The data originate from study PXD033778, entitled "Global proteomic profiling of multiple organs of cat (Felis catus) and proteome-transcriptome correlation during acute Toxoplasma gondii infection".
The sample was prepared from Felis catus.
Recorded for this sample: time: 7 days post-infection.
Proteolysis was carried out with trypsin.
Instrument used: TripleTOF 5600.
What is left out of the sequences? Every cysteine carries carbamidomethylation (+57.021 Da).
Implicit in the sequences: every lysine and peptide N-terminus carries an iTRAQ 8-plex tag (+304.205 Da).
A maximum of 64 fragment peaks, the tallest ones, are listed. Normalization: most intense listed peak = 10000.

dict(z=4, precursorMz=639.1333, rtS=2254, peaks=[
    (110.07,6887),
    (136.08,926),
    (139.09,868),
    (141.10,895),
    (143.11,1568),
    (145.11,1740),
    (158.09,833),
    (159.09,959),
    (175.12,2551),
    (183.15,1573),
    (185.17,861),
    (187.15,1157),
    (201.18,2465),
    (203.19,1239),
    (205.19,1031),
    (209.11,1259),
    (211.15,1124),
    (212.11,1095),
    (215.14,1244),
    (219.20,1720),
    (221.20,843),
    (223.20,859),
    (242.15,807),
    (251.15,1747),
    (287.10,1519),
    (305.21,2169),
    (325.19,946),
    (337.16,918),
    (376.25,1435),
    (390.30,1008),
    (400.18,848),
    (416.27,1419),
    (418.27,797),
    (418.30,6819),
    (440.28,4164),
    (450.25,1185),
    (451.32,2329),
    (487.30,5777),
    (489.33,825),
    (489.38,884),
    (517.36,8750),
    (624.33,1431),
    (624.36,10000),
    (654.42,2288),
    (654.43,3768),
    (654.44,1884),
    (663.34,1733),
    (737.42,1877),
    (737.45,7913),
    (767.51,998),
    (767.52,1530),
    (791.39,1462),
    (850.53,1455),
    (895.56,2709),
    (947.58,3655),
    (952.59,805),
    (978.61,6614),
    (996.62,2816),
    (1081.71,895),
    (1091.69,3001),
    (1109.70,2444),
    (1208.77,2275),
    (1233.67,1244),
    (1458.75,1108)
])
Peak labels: y1 +R at 175.12; y3 +QL at 416.27; y4 +A at 487.30; y5 +H at 624.36; y6 +L at 737.45; y7 +L at 850.53; y8 +P at 947.58; b1 +L at 418.30; b2 +V at 517.36; b3 +H at 654.43; b4 +L at 767.51; b5 +Q at 895.56; b6 +T at 996.62; b7 +L at 1109.70; b8 +V at 1208.77; y1-NH3 at 158.09; b6-H2O at 978.61; b7-H2O at 1091.69; a1 at 390.30; a2 at 489.38; a7 at 1081.71; internal PL-CO at 183.15; internal HA at 209.11; internal PL at 211.15; internal NP at 212.11; internal TL at 215.14; internal LQ at 242.15; internal HL at 251.15; internal LHAQ at 450.25; Imm-H at 110.07; tag ion at 305.21
Likeliest peptide: LVHLQTLVLNGNPLLHAQLR (0.99)
Modifications: only the fixed ones | Cleavages seen: 15 of 19 | Observed mass: 2552.504 Da | Residues the ladder does not order: L9-N12, Q18-L19